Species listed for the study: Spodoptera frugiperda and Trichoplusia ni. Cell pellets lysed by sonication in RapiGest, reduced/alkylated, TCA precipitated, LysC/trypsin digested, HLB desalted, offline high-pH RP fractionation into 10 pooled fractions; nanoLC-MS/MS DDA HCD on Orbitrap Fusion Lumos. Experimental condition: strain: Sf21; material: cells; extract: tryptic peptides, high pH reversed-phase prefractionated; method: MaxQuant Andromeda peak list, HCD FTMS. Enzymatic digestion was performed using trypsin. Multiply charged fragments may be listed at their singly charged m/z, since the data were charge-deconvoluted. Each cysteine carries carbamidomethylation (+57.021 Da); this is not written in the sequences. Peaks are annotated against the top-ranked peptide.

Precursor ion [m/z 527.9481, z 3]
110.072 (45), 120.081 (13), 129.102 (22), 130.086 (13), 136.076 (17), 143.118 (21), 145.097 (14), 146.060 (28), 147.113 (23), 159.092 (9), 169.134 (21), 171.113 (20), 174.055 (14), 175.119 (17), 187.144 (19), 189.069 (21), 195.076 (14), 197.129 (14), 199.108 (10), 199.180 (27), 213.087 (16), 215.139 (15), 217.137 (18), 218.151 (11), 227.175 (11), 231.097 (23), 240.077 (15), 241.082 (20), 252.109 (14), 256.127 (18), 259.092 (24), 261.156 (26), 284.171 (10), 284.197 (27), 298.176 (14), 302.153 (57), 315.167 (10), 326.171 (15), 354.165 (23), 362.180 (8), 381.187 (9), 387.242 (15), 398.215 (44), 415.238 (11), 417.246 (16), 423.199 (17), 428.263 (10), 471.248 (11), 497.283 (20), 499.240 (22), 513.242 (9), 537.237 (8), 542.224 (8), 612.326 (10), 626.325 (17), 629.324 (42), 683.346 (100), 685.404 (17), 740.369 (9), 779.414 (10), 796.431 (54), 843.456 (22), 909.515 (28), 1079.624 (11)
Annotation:
  683.35 y6+
  302.15 int IMG
  796.43 y7+
  110.07 imm H
  398.22 y3+
  909.52 y8+
  284.20 int GLL
  261.16 y2+
  259.09 b2+
  354.17 b3-H2O+
  231.10 a2+
  147.11 y1+
  129.10 y1-H2O+
  497.28 y4+
  241.08 b2-H2O+
  626.33 y5+
  423.20 int GEVH
  130.09 y1-NH3+
  1079.62 y10+
  415.24 int IMGL
  381.19 y3-NH3+
  542.22 b5-H2O+
Putative peptide: EEIMGLLIGEVHNK 0.99
Chemical formula: C69H116N18O22S
Calculated monoisotopic mass: 1580.8232 Da
Precursor error: -0.5 ppm
Matched intensity: 49%
Bond coverage: 10 of 13
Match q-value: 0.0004
Organism: Spodoptera frugiperda
Residues the ladder does not order: I3-M4, G5-L6